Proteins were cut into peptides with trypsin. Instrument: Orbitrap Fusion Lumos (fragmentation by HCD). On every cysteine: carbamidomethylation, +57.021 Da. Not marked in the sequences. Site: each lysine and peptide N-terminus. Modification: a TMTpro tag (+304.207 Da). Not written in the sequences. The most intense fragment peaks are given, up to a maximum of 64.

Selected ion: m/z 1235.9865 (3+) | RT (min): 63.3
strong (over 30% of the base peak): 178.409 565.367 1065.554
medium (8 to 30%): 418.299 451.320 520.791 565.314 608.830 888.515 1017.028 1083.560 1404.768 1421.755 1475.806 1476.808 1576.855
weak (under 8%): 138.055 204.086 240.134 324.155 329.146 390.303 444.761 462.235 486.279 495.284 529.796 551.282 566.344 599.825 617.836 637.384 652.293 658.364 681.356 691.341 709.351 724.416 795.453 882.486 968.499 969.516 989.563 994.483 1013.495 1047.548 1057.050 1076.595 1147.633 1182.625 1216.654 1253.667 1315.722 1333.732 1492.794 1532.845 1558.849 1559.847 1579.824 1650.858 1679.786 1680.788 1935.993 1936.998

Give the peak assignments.
451.320 = y1 +K, 566.344 = y2 +D, 637.384 = y3 +A, 724.416 = y4 +S, 795.453 = y5 +A, 882.486 = y6 +S, 969.516 = y7 +S, 1083.560 = y8 +N, 1182.625 = y9 +V, 1253.667 = y10 +A, 1421.755 = y12 +PA, 1492.794 = y13 +A, 1579.824 = y14 +S, 1650.858 = y15 +A, 1935.993 = y18 +PST, 968.499 = y18^2, 1017.028 = y19^2 +P, 1065.554 = y20^2 +P, 418.299 = b1 +I, 565.367 = b2 +F, 888.515 = b5 +PPE, 989.563 = b6 +T, 1076.595 = b7 +S, 1147.633 = b8 +A, 1333.732 = b10 +SV, 1404.768 = b11 +A, 1475.806 = b12 +A, 1576.855 = b13 +T, 1057.050 = y20-NH3^2, 1216.654 = b9-H2O, 1315.722 = b10-H2O, 1558.849 = b13-H2O, 390.303 = a1, 240.134 = internal-APA, 324.155 = internal-PPE, 551.282 = internal-PPPSTA, 1476.808 = b12 M+1, 1559.847 = b13-H2O M+1, 1936.998 = y18 M+1

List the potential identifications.
IFPPETSASVAATPPPSTASAPAAVNSSASADK (99%)

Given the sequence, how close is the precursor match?
Calc. m/z 1235.9871, error -0.5 ppm.

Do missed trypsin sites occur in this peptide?
No missed cleavages.